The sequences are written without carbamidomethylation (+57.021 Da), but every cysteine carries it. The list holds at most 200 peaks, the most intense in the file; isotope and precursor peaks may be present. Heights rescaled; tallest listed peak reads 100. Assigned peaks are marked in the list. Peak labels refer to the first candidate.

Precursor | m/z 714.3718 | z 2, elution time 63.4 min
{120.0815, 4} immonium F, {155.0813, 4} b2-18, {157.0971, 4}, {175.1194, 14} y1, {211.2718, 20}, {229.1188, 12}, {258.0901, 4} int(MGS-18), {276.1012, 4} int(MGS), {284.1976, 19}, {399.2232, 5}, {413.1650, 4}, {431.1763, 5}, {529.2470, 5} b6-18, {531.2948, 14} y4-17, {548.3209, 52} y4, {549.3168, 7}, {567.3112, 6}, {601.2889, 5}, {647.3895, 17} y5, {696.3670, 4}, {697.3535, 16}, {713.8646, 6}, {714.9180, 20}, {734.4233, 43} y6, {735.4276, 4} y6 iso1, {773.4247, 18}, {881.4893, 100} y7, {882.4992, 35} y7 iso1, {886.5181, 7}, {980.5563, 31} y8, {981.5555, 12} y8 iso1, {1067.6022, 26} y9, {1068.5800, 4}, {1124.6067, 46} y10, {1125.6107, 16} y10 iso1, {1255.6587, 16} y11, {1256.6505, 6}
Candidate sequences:
1) ATMGSVFSVPLYR (very high, 99%)
Molecular formula: C65H102N16O18S; Calculated monoisotopic mass: 1426.7279 Da; Backbone bonds with an ion: 9 of 12; From protein: RNA methyltransferase, TrmH family (BruAb1_0146, Q57FM6); Position in protein: 189-201; Neutral mass: 1426.729 Da; Order not shown by the fragments: A1-T2, P10-Y12

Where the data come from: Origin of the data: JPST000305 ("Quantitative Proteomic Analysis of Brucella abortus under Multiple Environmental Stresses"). The sample analysed here came from Brucella abortus. Experimental condition: strain: 104-M; material: cells. Enzyme used for proteolysis: trypsin. Spectra from Q Exactive.